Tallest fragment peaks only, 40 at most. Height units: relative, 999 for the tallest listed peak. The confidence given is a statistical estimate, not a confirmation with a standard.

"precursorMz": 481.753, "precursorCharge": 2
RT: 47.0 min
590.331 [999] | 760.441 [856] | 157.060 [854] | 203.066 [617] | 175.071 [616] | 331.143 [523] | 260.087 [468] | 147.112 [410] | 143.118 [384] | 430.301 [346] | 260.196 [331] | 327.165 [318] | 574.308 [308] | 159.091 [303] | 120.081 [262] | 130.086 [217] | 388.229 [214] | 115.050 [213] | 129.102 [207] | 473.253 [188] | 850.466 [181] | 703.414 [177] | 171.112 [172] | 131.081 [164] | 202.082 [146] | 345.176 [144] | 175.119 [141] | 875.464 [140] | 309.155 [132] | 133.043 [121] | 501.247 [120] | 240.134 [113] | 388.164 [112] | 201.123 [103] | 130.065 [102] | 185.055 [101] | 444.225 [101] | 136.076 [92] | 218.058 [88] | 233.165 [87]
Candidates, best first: {"SDGLC[+57.0215]GLLK": "99%"}
Chemical formula: C40H71N11O14S
Calculated mass: 961.4903 Da
Intensity explained: 63%
Bonds covered: 7 of 8
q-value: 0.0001
Protein match: Tyrosine-protein kinase (LOC116293580, A0A6P8HKI4)
Observed mass: 961.491 Da
Peak identities: 129.102 = y1-H2O; 130.086 = y1-NH3; 133.043 = imm C(cam); 143.118 = internal-GL-CO; 147.112 = y1; 171.112 = internal-GL; 175.071 = a2; 185.055 = b2-H2O; 203.066 = b2; 218.058 = internal-C[+57.0215]G; 260.087 = b3; 260.196 = y2; 331.143 = internal-GLC[+57.0215]; 388.164 = internal-GLC[+57.0215]G; 430.301 = y4; 444.225 = internal-LC[+57.0215]GL; 590.331 = y5; 703.414 = y6; 760.441 = y7; 875.464 = y8

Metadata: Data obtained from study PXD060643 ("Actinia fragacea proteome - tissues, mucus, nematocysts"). The origin of the sample is Actinia fragacea. Sample conditions: material: nematocysts; extract: SDT buffer protein extract, trypsin digest. Cleaved with trypsin. These spectra were measured on Q Exactive HF.